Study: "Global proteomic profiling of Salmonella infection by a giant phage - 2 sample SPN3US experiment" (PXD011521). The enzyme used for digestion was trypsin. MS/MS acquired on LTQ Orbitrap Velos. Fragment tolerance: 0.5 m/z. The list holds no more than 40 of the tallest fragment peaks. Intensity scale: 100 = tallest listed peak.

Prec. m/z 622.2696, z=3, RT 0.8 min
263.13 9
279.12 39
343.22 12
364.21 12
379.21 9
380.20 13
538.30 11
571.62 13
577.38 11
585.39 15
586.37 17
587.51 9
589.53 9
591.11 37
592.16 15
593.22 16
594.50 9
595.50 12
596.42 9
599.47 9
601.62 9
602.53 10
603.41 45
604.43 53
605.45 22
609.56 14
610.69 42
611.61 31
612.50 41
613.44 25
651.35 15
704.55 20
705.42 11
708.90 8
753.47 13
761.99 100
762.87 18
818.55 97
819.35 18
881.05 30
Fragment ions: 263.13 (y4^2) | 343.22 (b3) | 604.43 (b10-H2O^2) | 761.99 (y12^2) | 818.55 (y13^2)
Match: NDINDM[Oxidation]IDYDDHLQK [90%]
Mods: oxidation on M6; Formula: C77H117N21O31S; Monoisotopic mass: 1863.7945 Da; Error: -4.0 ppm; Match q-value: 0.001; Measured neutral mass: 1863.787 Da